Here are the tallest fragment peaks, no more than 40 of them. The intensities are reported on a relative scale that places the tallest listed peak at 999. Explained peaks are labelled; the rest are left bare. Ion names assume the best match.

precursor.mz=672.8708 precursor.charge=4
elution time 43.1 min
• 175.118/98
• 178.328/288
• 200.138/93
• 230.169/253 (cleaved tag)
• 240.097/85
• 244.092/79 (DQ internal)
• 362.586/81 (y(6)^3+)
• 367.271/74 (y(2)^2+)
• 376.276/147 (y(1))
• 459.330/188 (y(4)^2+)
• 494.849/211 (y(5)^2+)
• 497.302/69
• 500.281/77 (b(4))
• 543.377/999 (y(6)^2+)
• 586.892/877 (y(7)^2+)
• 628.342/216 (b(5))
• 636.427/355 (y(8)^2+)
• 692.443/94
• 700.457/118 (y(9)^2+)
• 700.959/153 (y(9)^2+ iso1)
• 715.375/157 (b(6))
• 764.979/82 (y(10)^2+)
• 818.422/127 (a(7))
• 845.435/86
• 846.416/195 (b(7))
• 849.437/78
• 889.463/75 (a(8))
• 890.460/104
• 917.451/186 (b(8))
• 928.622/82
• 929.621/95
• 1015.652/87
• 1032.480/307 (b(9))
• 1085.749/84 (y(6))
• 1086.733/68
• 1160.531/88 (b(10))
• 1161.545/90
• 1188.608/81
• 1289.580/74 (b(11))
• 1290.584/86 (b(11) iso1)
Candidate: TRELQSMADQEQVSPAAIK(tmt)K(tmt)
Estimated probability: 99%
PTMs: a TMT 6/10/11-plex tag on K19 and a TMT 6/10/11-plex tag on K20; Elemental formula: C109[13C]8H200N30[15N]2O37S; Theoretical neutral mass: 2687.4682 Da; Precursor mass error: -5.2 ppm; Explained intensity: 78%; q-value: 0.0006; From protein: Pyrroline-5-carboxylate reductase 1, mitochondrial (PYCR1, P32322); Protein positions: 265-284; Organism: Homo sapiens; Neutral mass: 2687.454 Da; Order not shown by the fragments: T1-L4, A17-I18

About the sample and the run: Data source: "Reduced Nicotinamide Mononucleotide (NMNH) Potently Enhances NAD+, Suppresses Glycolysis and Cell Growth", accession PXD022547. Origin (species): Homo sapiens. Proteins extracted in 8 M urea, reduced, alkylated, trypsin digested 14 h, TMT sixplex labelled, pooled, desalted, HPLC fractionated; nano-LC-MS/MS on Orbitrap Fusion Lumos in data-dependent acquisition. Recorded for this sample: material: cultured cells. The proteins underwent trypsin digestion. Measured on Orbitrap Fusion Lumos (HCD).